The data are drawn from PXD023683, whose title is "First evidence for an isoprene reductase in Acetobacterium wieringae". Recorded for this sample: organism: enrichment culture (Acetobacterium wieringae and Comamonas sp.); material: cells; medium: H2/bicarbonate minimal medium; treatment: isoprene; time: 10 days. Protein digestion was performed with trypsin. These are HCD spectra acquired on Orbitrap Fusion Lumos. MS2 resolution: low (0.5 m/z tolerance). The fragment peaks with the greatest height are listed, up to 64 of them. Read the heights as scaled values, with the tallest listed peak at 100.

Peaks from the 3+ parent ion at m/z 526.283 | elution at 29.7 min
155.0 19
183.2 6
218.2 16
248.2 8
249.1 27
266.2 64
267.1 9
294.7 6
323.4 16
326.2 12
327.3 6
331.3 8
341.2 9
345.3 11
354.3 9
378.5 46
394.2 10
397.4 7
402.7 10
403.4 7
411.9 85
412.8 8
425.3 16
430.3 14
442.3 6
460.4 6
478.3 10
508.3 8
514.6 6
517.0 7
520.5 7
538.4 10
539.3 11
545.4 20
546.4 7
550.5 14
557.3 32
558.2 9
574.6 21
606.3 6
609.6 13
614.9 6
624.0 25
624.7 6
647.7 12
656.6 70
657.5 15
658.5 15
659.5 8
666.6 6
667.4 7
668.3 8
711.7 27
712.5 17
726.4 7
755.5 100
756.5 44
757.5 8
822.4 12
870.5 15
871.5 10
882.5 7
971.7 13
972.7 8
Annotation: 218.2 y2 | 331.3 y3 | 430.3 y4 | 545.4 y5 | 658.5 y6 | 755.5 y7 | 378.5 y7 2+ | 870.5 y8 | 971.7 y9 | 550.5 y10 2+ | 656.6 y12 2+ | 266.2 b2 | 478.3 b4 | 606.3 b5 | 354.3 b6 2+ | 822.4 b7 | 411.9 b7 2+ | 517.0 b9 2+ | 574.6 b10 2+ | 624.0 b11 2+ | 248.2 b2-H2O | 249.1 b2-NH3 | 402.7 b7-H2O 2+ | 614.9 b11-H2O 2+ | 546.4 y5 isotope | 659.5 y6 isotope | 756.5 y7 isotope | 871.5 y8 isotope | 972.7 y9 isotope
Best hit: HQPDKTDPIDVLAK - 99%
PTMs: none | Chemical formula: C69H113N19O23 | Calculated mass: 1575.8257 Da | Cleavages seen: 10 of 13 | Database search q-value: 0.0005